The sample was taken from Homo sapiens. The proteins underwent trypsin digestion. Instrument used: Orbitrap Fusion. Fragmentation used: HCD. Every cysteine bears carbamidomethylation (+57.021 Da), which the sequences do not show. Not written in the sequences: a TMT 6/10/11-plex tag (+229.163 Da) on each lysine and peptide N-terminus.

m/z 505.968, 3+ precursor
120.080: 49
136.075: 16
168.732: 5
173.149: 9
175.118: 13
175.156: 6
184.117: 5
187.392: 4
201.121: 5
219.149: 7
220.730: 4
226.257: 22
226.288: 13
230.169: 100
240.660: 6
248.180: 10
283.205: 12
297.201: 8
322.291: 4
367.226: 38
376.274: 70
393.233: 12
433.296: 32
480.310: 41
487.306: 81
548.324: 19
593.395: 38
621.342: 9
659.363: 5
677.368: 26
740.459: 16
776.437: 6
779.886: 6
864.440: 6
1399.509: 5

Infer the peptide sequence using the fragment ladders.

Neutral mass 1514.882 Da (precursor m/z 505.968, 3+).

y series | from C-terminus | start H2O + H+ (19.018):
y1 376.274: +357.256 = K(+229.16)
y2 433.296: +57.022 = G
y3 548.324: +115.028 = D
y4 677.368: +129.044 = E
y5 776.437: +99.069 = V
Taking the last y ion from MH+ leaves 739.45 = a gap that this step does not resolve

From a start of one proton (1.007), the b ions read from the N-terminal end:
b1 367.226: +366.219 = H with the terminal +229.16
b2 480.310: +113.084 = L/I
b3 593.395: +113.085 = L/I
b4 740.459: +147.064 = F

With a calculated mass of 1514.886 Da, HILFVEDGK is the matched peptide. The masses do not tell L from I, so that choice is not read from the ladders.

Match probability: 0.99
Fragment matches:
intact tag	230.169
y1	376.274
imm F	120.080
b2	480.310
b1	367.226
b3	593.395
y2	433.296
y4	677.368
y3	548.324
b4	740.459
b3^2	297.201
b2^2	240.660
y5	776.437
y4-18	659.363
b1^2	184.117